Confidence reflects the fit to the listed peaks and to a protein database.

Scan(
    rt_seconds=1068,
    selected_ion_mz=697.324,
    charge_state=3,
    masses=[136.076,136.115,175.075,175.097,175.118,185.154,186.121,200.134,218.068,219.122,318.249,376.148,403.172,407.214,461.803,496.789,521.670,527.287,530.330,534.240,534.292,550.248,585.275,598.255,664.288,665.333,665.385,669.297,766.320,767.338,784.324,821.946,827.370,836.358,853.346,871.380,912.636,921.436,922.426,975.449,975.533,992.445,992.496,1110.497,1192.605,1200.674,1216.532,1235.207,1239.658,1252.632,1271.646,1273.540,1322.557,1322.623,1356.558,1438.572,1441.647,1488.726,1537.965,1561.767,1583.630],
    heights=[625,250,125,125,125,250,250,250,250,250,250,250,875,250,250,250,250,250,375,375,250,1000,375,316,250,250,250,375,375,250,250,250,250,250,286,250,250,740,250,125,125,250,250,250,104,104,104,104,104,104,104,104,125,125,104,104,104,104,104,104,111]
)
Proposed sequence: (itraq4)-EEMYSSNLAGTVNPYDR - firm, 99%
Modified residues: an iTRAQ 4-plex tag on the N-terminus
Share of listed intensity explained: 34%
Organism: Corchorus olitorius
Stretches of unproven order: E1-M3, Y4-S5, N7-L8, G10-V12, P14-D16
Assigned peaks: Y immonium (136.076) | y1 (175.118) | int(PYD) (376.148) | b3 (534.240) | y4 (550.248) | y5 (664.288) | b5-H2O (766.320) | b5 (784.324) | b6-H2O (853.346) | b6 (871.380) | y8 (921.436) | y8 13C (922.426) | y9-NH3 (975.449) | y9 (992.496)

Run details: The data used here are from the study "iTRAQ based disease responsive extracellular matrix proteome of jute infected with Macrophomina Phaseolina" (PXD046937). Source organism: Corchorus olitorius. Recorded for this sample: run type: fraction series; material: seedling extracellular matrix; extract: CaCl2-extracted cell wall proteins; itraq mix: uninfected control (114), Macrophomina phaseolina infected 24 h (115), 48 h (116), 96 h (117); fraction: SCX fraction 7. Protease for the digest: trypsin. MS instrument: TripleTOF 6600.